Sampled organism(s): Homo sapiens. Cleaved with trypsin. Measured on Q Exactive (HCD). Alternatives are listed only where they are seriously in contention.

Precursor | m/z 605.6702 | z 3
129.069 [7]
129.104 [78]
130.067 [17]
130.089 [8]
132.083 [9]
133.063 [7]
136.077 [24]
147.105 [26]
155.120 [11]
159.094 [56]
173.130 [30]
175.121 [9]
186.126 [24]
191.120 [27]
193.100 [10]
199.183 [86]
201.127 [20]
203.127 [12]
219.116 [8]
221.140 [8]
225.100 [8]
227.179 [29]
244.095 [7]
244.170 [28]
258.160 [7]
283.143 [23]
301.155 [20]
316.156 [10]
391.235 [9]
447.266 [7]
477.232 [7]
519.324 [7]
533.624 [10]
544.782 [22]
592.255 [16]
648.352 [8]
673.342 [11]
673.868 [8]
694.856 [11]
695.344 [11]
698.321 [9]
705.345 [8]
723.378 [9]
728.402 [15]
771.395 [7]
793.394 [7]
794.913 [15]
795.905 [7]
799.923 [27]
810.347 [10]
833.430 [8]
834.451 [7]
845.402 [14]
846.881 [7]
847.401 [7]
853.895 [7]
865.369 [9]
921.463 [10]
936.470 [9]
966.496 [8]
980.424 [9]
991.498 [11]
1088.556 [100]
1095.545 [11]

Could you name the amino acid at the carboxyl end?
Lysine (K).

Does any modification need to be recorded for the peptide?
Negative.

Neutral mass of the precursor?
Result 1813.989 Da; calc: (m/z − 1.00728) × 3.

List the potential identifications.
IITVDGKPPTWSEFPK [almost certain]

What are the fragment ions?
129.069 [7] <unassigned>
129.104 [78] <y1-H2O>
130.067 [17] <unassigned>
130.089 [8] <y1-NH3>
132.083 [9] <unassigned>
133.063 [7] <unassigned>
136.077 [24] <unassigned>
147.105 [26] <unassigned>
155.120 [11] <unassigned>
159.094 [56] <Imm-W>
173.130 [30] <unassigned>
175.121 [9] <unassigned>
186.126 [24] <unassigned>
191.120 [27] <unassigned>
193.100 [10] <unassigned>
199.183 [86] <a2>
201.127 [20] <unassigned>
203.127 [12] <unassigned>
219.116 [8] <unassigned>
221.140 [8] <unassigned>
225.100 [8] <unassigned>
227.179 [29] <b2>
244.095 [7] <unassigned>
244.170 [28] <y2>
258.160 [7] <unassigned>
283.143 [23] <unassigned>
301.155 [20] <int. DGK>
316.156 [10] <int. TVD>
391.235 [9] <y3>
447.266 [7] <unassigned>
477.232 [7] <unassigned>
519.324 [7] <unassigned>
533.624 [10] <unassigned>
544.782 [22] <y9 2+>
592.255 [16] <unassigned>
648.352 [8] <b12 2+>
673.342 [11] <unassigned>
673.868 [8] <unassigned>
694.856 [11] <y12 2+>
695.344 [11] <unassigned>
698.321 [9] <int. PPTWSE>
705.345 [8] <unassigned>
723.378 [9] <unassigned>
728.402 [15] <unassigned>
771.395 [7] <unassigned>
793.394 [7] <y6>
794.913 [15] <y14 2+>
795.905 [7] <unassigned>
799.923 [27] <unassigned>
810.347 [10] <unassigned>
833.430 [8] <unassigned>
834.451 [7] <unassigned>
845.402 [14] <unassigned>
846.881 [7] <unassigned>
847.401 [7] <unassigned>
853.895 [7] <unassigned>
865.369 [9] <unassigned>
921.463 [10] <unassigned>
936.470 [9] <unassigned>
966.496 [8] <unassigned>
980.424 [9] <unassigned>
991.498 [11] <y8>
1088.556 [100] <y9>
1095.545 [11] <unassigned>